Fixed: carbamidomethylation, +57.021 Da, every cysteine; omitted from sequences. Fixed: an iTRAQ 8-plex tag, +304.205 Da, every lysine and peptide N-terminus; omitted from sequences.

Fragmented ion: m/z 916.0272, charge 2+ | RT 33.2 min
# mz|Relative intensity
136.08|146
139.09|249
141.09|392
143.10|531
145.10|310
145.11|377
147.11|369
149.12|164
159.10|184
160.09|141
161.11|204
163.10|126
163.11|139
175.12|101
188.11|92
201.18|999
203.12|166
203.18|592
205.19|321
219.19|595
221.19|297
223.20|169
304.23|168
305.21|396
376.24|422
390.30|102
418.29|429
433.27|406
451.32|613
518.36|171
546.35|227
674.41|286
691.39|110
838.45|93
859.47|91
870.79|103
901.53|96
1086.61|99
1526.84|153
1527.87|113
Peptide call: AGIQLNANFFK, probability 90%
Modifications: only the fixed ones
Molecular formula: C71[13C]14H135N21[15N]2O21
Precursor error: -11.7 ppm
Bonds covered: 7 of 10
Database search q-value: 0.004
Organism: Microcystis aeruginosa
Precursor neutral mass: 1830.040 Da
Order not shown by the fragments: L5-N6, A7-N8
Fragment assignments: 451.32 (y1), 376.24 (b1), 433.27 (b2), 305.21 (cleaved tag), 674.41 (b4), 546.35 (b3), 518.36 (a3), 691.39 (y9-NH3^2), 1086.61 (b8), 901.53 (b6)

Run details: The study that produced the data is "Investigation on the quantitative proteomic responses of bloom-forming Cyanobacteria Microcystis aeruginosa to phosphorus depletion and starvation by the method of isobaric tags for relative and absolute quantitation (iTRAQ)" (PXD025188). In terms of species, the sample is from Microcystis aeruginosa. Sample conditions: strain: FACHB-905; material: cells; medium: BG-11 with varied phosphorus; time: 7 days; mixed conditions: phosphorus 5.4 mg/L (2 replicates), 0.054 mg/L (3 replicates), 0 mg/L (3 replicates); fraction: SCX fraction 6. Protein cleavage by trypsin. The fragmentation method was HCD, and the measurements were made on Q Exactive HF.